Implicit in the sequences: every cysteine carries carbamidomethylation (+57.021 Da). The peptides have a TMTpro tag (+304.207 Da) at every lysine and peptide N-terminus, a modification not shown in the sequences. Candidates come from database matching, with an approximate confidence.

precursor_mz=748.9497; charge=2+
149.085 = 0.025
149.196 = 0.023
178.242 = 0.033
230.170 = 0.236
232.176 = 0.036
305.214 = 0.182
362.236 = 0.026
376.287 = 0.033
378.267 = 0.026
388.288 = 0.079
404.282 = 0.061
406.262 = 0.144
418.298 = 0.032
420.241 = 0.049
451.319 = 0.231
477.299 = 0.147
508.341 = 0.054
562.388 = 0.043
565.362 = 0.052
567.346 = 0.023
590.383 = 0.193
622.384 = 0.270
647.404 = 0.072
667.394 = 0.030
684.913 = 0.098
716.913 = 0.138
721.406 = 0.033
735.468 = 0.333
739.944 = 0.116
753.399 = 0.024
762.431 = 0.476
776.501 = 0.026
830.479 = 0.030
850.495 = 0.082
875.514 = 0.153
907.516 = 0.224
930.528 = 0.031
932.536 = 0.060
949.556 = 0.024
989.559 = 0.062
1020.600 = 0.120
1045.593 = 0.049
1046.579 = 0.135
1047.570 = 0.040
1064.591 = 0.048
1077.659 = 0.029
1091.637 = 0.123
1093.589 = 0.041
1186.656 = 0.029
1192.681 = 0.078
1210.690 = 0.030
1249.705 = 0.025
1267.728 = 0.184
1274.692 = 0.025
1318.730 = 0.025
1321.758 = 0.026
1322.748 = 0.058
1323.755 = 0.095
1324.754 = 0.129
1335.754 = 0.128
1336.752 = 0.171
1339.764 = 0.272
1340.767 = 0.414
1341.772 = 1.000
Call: TALGDIGNK, probability 0.99
PTMs: only the fixed ones
Elemental formula: C53[13C]14H115N13[15N]4O20
Precursor error: -0.5 ppm
Cleavages seen: 8 of 8
Protein: G2/mitotic-specific cyclin-B1 (CCNB1, P14635)
Peak labels: 305.214 (cleaved tag) | 378.267 (a1) | 406.262 (b1) | 451.319 (y1) | 477.299 (b2) | 562.388 (a3) | 565.362 (y2) | 590.383 (b3) | 622.384 (y3) | 647.404 (b4) | 735.468 (y4) | 739.944 (prec-H2O++) | 762.431 (b5) | 850.495 (y5) | 875.514 (b6) | 907.516 (y6) | 932.536 (b7) | 1020.600 (y7) | 1046.579 (b8) | 1091.637 (y8)

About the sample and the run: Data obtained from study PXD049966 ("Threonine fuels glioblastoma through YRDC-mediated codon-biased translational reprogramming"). Species of origin: Homo sapiens. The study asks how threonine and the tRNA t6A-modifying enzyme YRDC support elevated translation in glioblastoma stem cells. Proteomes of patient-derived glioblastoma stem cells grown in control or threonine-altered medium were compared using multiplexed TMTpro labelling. The sample: strain: GSC456; material: glioblastoma stem cells; health: glioblastoma; fraction: 04. Proteins were subjected to digestion with trypsin. For these measurements the instrument was Orbitrap Fusion Lumos and fragmentation was done by HCD.